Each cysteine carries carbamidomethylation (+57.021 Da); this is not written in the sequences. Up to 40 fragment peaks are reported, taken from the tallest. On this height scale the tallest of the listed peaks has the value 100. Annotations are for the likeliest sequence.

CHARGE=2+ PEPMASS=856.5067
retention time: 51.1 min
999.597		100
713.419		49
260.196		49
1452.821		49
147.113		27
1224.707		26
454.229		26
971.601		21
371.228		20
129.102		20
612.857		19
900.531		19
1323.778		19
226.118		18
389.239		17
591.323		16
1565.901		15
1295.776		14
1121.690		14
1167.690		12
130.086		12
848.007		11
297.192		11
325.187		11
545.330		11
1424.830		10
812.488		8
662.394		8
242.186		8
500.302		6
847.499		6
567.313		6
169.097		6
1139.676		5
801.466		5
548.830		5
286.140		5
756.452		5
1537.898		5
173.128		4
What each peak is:
* 129.102 = y1-H2O
* 130.086 = y1-NH3
* 147.113 = y1
* 169.097 = internal PA
* 173.128 = a2
* 226.118 = internal PAG
* 242.186 = y2-H2O
* 260.196 = y2
* 286.140 = internal GVE
* 325.187 = internal VPAG
* 371.228 = y3-H2O
* 389.239 = y3
* 454.229 = internal PAGVE
* 500.302 = b9++
* 545.330 = y5
* 548.830 = b10++
* 567.313 = internal PAGVEL
* 591.323 = b5
* 612.857 = b12++
* 662.394 = b13++
* 713.419 = y7
* 756.452 = y14++
* 801.466 = b7
* 812.488 = y8
* 847.499 = precursor-H2O++
* 848.007 = precursor-H2O++ isotope
* 900.531 = b8
* 971.601 = a9
* 999.597 = b9
* 1121.690 = y11
* 1167.690 = b11
* 1224.707 = b12
* 1295.776 = a13
* 1323.778 = b13
* 1424.830 = a14
* 1452.821 = b14
* 1565.901 = b15
First choice: SLSFRPIVVPAGVELK (confident)
Modified residues: none
Chemical formula: C80H134N20O21
Error: -2.6 ppm
Bonds covered: 11 of 15
Protein match: NAD kinase (NADK, O95544)
Organism: Homo sapiens
Residues whose order the peaks leave open: S1-L2, S3-R5, P6-I7

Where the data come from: Organism(s): Homo sapiens. The fragmentation method was HCD.